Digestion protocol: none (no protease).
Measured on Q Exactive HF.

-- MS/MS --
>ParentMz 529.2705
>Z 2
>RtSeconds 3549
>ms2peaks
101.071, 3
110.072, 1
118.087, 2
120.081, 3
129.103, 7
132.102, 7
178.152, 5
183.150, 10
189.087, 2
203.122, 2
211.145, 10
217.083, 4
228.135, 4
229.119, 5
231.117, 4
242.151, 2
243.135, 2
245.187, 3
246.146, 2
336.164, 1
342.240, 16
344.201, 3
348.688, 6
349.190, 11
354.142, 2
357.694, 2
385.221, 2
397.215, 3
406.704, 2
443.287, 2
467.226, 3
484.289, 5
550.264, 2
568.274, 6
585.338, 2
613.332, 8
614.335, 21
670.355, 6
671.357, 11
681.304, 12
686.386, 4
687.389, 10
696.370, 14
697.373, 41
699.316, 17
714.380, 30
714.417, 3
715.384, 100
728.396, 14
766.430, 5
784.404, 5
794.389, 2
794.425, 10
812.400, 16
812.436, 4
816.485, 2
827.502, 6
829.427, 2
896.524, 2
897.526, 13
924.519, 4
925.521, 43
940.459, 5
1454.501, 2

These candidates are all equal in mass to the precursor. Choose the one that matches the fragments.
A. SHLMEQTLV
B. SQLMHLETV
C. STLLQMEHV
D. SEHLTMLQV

D (SEHLTMLQV).

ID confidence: firm
Ions assigned: 118.087 = y1+, 246.146 = y2+, 217.083 = b2+, 354.142 = b3+, 467.226 = b4+, 568.274 = b5+, 699.316 = b6+, 812.400 = b7+, 406.704 = b7++, 940.459 = b8+, 228.135 = y2-H2O+, 229.119 = y2-NH3+, 550.264 = b5-H2O+, 681.304 = b6-H2O+, 794.389 = b7-H2O+, 189.087 = a2+, 784.404 = a7+, 101.071 = Q immonium, 110.072 = H immonium